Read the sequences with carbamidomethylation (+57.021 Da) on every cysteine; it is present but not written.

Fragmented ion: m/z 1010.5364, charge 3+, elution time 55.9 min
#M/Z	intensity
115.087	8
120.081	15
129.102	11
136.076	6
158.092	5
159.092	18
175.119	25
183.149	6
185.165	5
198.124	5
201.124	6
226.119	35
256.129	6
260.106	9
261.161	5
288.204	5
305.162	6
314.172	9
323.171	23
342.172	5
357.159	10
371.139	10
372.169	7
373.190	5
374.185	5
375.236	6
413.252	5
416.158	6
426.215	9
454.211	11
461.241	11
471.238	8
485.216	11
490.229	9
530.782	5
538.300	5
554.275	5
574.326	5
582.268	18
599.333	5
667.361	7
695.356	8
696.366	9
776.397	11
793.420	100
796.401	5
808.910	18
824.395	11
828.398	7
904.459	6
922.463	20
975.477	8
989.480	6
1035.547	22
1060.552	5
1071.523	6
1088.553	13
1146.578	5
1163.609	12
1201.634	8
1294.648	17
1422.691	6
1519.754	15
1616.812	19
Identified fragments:
175.119,y1
288.204,y2
375.236,y3
538.300,y4
696.366,y6
793.420,y7
922.463,y8
1035.547,y9
1163.609,y10
1294.648,y11
1422.691,y12
1519.754,y13
1616.812,y14
808.910,y14(2+)
413.252,b4
599.333,b5
828.398,b8
975.477,b9
1088.553,b10
1201.634,b11
158.092,y1-NH3
776.397,y7-NH3
904.459,y8-H2O
1146.578,y10-NH3
198.124,b4-H2O(2+)
695.356,b7-H2O
1071.523,b10-NH3
1060.552,a10
201.124,int(SL)
226.119,int(PQ)
256.129,int(PGT)
260.106,int(QM)
261.161,int(FL)
323.171,int(PPQ)
357.159,int(PQM)
372.169,int(NAW)
373.190,int(MQL)
416.158,int(WGGD)
454.211,int(PPQM)
485.216,int(PQMQ)
582.268,int(PPQMQ)
120.081,immonium F
136.076,immonium Y
159.092,immonium W
Call: VKNAWGGDFLIVLPPQMQLEPGTYSLR
Confidence in the match: firm
PTMs: none
Elemental formula: C140H217N35O38S
Monoisotopic mass: 3028.5844 Da
Precursor error: +1.0 ppm
Cleavages seen: 19 of 26
Neutral mass: 3028.587 Da
Order not fixed by the main ion series: V1-A4, G6-D8, V12-L13, G22-T23

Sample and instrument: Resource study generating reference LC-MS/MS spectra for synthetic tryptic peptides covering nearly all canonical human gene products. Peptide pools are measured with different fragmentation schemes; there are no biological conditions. Experimental condition: run type: standard. Peptides were fragmented with HCD. Sample: chemically synthesised peptides.